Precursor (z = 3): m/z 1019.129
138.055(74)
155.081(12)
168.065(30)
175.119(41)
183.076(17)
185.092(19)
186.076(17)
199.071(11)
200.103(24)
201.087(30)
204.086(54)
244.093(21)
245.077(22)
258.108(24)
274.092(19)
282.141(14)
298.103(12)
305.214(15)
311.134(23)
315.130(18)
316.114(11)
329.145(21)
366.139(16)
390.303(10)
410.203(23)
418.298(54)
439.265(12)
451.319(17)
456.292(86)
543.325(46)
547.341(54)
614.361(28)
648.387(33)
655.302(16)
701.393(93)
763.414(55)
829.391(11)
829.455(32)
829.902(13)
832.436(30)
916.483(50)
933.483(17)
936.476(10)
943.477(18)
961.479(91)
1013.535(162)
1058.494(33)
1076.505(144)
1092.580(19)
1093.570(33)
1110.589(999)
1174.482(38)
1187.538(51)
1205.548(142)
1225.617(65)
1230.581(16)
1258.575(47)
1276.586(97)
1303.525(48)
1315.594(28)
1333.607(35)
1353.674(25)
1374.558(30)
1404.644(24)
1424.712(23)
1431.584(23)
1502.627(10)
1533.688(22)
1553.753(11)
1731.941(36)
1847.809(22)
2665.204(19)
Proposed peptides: {"[+304.2071]-IETDS[+79.9663]EDEAGAEAQDPPSQSASPALR": 0.99}
Explained intensity: 84%; Bonds covered: 21 of 25; Source protein: Cullin 7 (Cul7, A0ABK0LTG7); Species: Rattus norvegicus; Measured neutral mass: 3054.365 Da
Annotation:
- 175.119: y_1
- 456.292: y_4
- 543.325: y_5
- 614.361: y_6
- 701.393: y_7
- 829.455: y_8
- 916.483: y_9
- 1013.535: y_10
- 1110.589: y_11
- 1225.617: y_12
- 1353.674: y_13
- 1424.712: y_14
- 1553.753: y_15
- 418.298: b_1
- 547.341: b_2
- 648.387: b_3
- 763.414: b_4
- 1174.482: b_7
- 1303.525: b_8
- 1374.558: b_9
- 1431.584: b_10
- 1502.627: b_11
- 439.265: y_4-NH3
- 1092.580: y_11-H2O
- 1093.570: y_11-NH3
- 832.436: b_5-H3PO4
- 961.479: b_6-H3PO4
- 1076.505: b_7-H3PO4
- 1205.548: b_8-H3PO4
- 1276.586: b_9-H3PO4
- 1333.607: b_10-H3PO4
- 1404.644: b_11-H3PO4
- 1533.688: b_12-H3PO4
- 1847.809: b_15-H3PO4
- 390.303: a_1
- 183.076: internal-EA-H2O
- 185.092: internal-PS
- 200.103: internal-AQ
- 201.087: internal-EA
- 244.093: internal-QD
- 245.077: internal-ED
- 258.108: internal-EAG
- 298.103: internal-DEA-H2O
- 311.134: internal-EAQ-H2O
- 315.130: internal-AQD
- 316.114: internal-DEA
- 329.145: internal-EAQ
- 410.203: internal-PPSQ
- 305.214: whole tag

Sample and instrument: Sample source (organism): Rattus norvegicus. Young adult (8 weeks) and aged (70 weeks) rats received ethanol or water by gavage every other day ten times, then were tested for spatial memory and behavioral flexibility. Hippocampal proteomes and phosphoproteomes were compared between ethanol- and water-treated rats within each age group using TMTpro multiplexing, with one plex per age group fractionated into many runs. Digest: trypsin. The data come from Q Exactive HF.